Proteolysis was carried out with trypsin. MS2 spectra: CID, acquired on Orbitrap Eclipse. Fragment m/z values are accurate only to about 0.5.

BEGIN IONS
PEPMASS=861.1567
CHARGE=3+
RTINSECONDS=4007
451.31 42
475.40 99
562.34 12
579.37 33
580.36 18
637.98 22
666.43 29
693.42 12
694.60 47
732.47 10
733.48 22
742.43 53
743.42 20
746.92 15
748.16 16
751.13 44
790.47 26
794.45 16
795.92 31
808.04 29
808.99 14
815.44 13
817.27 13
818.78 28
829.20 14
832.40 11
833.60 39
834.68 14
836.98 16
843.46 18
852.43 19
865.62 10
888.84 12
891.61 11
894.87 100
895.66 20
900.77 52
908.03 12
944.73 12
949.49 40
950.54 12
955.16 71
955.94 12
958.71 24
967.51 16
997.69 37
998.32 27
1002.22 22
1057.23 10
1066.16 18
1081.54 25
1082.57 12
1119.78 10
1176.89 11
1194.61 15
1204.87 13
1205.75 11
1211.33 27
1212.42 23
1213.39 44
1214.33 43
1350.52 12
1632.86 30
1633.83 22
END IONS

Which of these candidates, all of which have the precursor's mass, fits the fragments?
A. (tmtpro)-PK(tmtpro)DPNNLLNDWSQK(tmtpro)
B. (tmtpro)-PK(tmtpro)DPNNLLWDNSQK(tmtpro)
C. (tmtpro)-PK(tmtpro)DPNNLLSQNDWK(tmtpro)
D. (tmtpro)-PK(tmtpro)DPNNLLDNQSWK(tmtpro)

A, sequence (tmtpro)-PK(tmtpro)DPNNLLNDWSQK(tmtpro).

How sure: very high
Ions assigned: 451.31 = y1, 475.40 = b3²⁺, 562.34 = y2-NH3, 579.37 = y2, 637.98 = b6²⁺, 666.43 = y3, 694.60 = b7²⁺, 742.43 = b8-H2O²⁺ or b8-NH3²⁺, 751.13 = b8²⁺, 808.04 = b9²⁺ or y11-H2O²⁺, 817.27 = y11²⁺, 852.43 = y4, 865.62 = b10²⁺ or y12-H2O²⁺, 958.71 = b11²⁺, 967.51 = y5, 1002.22 = b12²⁺, 1057.23 = b13-H2O²⁺, 1066.16 = b13²⁺, 1081.54 = y6, 1082.57 = y6 isotope, 1194.61 = y7, 1632.86 = y11, 1633.83 = y11 isotope